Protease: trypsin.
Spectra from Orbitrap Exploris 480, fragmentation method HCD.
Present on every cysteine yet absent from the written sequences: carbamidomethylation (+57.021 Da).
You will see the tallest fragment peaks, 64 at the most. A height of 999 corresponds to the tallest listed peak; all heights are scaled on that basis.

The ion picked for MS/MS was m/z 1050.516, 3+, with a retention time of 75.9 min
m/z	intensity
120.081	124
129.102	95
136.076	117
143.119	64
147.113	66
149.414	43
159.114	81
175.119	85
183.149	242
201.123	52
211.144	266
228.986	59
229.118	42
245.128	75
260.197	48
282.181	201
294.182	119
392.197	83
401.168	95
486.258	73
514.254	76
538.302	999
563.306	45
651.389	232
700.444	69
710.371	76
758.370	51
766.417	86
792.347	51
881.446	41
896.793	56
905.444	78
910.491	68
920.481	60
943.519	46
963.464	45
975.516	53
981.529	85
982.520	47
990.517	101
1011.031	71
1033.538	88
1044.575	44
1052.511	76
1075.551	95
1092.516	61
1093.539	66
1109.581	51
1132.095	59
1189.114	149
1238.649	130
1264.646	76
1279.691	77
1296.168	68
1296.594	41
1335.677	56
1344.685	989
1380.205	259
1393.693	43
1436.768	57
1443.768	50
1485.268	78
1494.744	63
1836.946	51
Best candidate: FSDWKEAVELANSTEYGLQASIFTSDLK
Match confidence: fairly confident
Modifications: none
Formula: C142H213N33O48
Calculated monoisotopic mass: 3148.5241 Da
Bond coverage: 10 of 27
Residues whose order the peaks leave open: F1-V8, L10-Y16, G17-L18, S21-I22, T24-D26
Assigned peaks:
147.113  y1
260.197  y2
563.306  y5
710.371  y6
910.491  y8
981.529  y9
1109.581  y10
1279.691  y12
963.464  b8
1092.516  b9
129.102  y1-H2O
120.081  immonium F
136.076  immonium Y